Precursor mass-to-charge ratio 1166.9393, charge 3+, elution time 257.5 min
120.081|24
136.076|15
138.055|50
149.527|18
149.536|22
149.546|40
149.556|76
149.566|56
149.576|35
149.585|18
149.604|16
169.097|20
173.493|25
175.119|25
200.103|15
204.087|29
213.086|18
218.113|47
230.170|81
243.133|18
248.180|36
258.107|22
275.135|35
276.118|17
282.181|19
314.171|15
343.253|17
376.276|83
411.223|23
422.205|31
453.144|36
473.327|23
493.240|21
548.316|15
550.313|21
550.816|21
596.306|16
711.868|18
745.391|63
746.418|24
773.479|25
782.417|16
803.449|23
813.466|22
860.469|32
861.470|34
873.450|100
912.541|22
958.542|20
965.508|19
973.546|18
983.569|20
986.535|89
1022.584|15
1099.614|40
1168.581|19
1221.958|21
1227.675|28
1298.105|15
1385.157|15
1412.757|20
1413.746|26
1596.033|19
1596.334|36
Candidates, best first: {"[+229.1629]-LAAEGAAVAAC[+57.0215]DLDGAAAQETVQLLGGPGSEK[+229.1629]": "good"}
Modifications: a TMT 6/10/11-plex tag on the N-terminus, carbamidomethylation on C11 and a TMT 6/10/11-plex tag on K32
Mass error: -3.3 ppm
Bonds covered: 9 of 31
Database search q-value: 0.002
Order taken from the database: A2-A7, A10-L24, P28-E31
Fragment matches:
| m/z | ion |
|---|---|
| 230.170 | tag ion |
| 343.253 | b1 |
| 376.276 | y1 |
| 746.418 | y5 |
| 803.449 | y6 |
| 813.466 | b7 |
| 860.469 | y7 |
| 861.470 | y7 M+1 |
| 912.541 | b8 |
| 973.546 | y8 |
| 983.569 | b9 |

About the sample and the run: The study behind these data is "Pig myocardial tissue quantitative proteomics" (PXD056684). Origin (species): Sus scrofa domesticus. The sample: strain: Large White; material: myocardial tissue. enzyme=trypsin. Which instrument and fragmentation? Orbitrap Fusion and HCD.